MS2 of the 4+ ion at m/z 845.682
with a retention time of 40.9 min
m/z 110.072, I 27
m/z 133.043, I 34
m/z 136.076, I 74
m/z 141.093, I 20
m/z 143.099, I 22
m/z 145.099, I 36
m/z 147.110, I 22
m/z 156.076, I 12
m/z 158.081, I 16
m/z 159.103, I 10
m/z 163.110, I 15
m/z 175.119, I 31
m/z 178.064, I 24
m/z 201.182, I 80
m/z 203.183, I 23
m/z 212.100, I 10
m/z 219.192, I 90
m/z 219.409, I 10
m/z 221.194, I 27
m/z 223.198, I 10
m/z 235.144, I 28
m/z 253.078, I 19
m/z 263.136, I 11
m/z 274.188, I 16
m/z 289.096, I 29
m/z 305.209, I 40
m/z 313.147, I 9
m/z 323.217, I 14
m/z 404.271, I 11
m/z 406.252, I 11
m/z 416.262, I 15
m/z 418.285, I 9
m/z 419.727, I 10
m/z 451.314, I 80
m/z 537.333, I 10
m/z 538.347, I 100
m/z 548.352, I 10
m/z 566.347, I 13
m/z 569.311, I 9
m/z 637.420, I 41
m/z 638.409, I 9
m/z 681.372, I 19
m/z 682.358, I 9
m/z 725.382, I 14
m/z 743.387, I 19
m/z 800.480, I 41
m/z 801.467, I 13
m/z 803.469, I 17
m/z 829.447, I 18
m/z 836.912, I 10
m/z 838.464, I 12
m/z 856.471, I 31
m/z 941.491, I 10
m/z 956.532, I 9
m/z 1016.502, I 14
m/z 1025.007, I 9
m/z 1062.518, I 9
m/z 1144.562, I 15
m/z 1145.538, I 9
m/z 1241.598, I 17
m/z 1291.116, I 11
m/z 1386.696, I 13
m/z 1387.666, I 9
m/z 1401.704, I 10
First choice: [iTRAQ8plex]-TYSSLC[Carbamidomethyl]QLEDDK[iTRAQ8plex]TC[Carbamidomethyl]NGVYVSK[iTRAQ8plex] (secure, 99%)
Modifications: an iTRAQ 8-plex tag on the N-terminus, carbamidomethylation on C6, an iTRAQ 8-plex tag on K12, carbamidomethylation on C14 and an iTRAQ 8-plex tag on K21 | Theoretical neutral mass: 3378.7204 Da | Explained intensity: 34% | Cleavages seen: 9 of 20 | Neutral mass: 3378.699 Da
Fragment annotation:
m/z 133.043: imm. C(cam)
m/z 136.076: imm. Y
m/z 451.314: y1+
m/z 538.347: y2+
m/z 637.420: y3+
m/z 725.382: b4-H2O+
m/z 743.387: b4+
m/z 800.480: y4+
m/z 838.464: b5-H2O+
m/z 856.471: b5+
m/z 1016.502: b6+
m/z 1144.562: b7+
m/z 1386.696: b9+

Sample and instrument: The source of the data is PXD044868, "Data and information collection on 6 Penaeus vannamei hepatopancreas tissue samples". The sample originates from Penaeus vannamei. Sample conditions: material: hepatopancreas; treatment: white spot syndrome virus infection; time: 12 h post infection. The digestion used trypsin. Spectrometer: Q Exactive HF.